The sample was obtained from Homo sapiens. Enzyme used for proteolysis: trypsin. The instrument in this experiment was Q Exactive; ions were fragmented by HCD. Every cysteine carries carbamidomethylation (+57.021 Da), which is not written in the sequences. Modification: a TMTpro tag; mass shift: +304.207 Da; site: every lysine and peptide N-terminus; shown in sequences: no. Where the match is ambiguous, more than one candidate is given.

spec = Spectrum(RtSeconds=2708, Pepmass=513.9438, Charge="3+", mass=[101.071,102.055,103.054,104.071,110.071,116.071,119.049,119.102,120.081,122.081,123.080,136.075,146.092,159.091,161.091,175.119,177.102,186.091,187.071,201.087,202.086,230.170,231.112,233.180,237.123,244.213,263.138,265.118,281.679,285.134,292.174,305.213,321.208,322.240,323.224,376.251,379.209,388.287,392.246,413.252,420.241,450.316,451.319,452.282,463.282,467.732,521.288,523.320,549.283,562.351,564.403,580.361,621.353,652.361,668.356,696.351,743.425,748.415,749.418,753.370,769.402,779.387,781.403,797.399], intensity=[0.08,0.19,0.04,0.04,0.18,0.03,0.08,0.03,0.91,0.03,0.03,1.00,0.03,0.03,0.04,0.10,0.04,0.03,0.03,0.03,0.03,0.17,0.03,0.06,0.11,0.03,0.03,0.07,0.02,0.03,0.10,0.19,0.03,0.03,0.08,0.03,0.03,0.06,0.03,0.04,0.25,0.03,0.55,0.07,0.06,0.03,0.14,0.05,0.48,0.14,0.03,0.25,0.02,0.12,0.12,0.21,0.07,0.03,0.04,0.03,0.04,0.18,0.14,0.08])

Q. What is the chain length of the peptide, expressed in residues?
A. 7 residues long.

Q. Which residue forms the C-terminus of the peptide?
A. Lysine, i.e. K.

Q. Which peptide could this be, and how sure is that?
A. DEFTYEK, almost certain, 98%

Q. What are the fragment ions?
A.
m/z 102.055: imm(E)
m/z 120.081: imm(F)
m/z 136.075: imm(Y)
m/z 237.123: internal TY-CO
m/z 265.118: internal TY
m/z 281.679: y2-H2O++
m/z 305.213: intact tag
m/z 392.246: a1
m/z 420.241: b1
m/z 451.319: y1
m/z 521.288: a2
m/z 549.283: b2
m/z 562.351: y2-H2O
m/z 580.361: y2
m/z 668.356: a3
m/z 696.351: b3
m/z 743.425: y3
m/z 769.402: a4
m/z 779.387: b4-H2O
m/z 797.399: b4

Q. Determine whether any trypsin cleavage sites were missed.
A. No missed cleavages.

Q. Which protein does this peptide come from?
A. E3 ubiquitin-protein ligase RNF13 (RNF13, O43567), residues 160 to 166.